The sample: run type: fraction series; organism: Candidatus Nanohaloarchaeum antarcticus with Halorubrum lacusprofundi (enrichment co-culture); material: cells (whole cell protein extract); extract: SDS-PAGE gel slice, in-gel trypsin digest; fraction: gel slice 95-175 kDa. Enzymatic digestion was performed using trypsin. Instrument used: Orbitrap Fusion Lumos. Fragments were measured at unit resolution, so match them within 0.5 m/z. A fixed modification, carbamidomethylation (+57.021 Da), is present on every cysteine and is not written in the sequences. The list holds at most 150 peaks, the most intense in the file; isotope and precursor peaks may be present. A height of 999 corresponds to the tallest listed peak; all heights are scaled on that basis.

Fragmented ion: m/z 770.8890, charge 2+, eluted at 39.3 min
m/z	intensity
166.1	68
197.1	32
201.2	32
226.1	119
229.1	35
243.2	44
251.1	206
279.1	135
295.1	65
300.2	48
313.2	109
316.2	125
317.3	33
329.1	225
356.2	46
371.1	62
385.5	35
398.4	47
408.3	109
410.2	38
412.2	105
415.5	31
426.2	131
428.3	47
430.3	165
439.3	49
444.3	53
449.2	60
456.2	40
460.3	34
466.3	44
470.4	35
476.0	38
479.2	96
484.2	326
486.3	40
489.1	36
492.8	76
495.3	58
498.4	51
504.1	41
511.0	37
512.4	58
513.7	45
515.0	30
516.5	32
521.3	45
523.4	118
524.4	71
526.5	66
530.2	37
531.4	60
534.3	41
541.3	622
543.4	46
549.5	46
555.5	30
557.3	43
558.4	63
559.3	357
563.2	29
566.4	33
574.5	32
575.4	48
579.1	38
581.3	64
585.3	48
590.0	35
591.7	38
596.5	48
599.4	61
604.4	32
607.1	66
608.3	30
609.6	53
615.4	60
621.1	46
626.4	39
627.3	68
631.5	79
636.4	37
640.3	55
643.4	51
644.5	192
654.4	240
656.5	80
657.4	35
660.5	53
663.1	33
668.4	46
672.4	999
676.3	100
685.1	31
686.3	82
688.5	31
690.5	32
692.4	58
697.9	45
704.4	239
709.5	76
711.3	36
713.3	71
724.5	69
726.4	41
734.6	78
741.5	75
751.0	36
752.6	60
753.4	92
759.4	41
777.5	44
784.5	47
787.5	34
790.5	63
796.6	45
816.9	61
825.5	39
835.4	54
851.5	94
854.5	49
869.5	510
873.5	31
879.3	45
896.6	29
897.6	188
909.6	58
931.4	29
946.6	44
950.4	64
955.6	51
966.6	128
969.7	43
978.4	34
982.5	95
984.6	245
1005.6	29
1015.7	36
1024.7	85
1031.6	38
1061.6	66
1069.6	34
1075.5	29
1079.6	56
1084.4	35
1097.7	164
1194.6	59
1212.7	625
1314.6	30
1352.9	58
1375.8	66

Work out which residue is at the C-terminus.
F, that is, phenylalanine.

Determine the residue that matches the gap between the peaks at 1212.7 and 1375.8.
That is a gap of 163.1, so it matches tyrosine (Y) (residue mass 163.1).

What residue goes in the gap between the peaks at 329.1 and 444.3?
It works out to 115.2, which fits aspartate (D) (residue mass 115.0).

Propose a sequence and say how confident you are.
1) GMKLELPQSIDYF (confidence 99%)

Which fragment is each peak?
y1 (166.1) | y2 (329.1) | y3 (444.3) | y4 (557.3) | y7 (869.5) | y8 (982.5) | b4 (430.3) | b5 (559.3) | b6 (672.4) | b8 (897.6) | b9 (984.6) | b10 (1097.7) | b11 (1212.7) | b12 (1375.8) | y3-H2O (426.2) | y7-H2O (851.5) | b3-NH3 (300.2) | b4-H2O (412.2) | b5-H2O (541.3) | b6-H2O (654.4) | b9-H2O (966.6) | b10-H2O (1079.6) | a5 (531.4)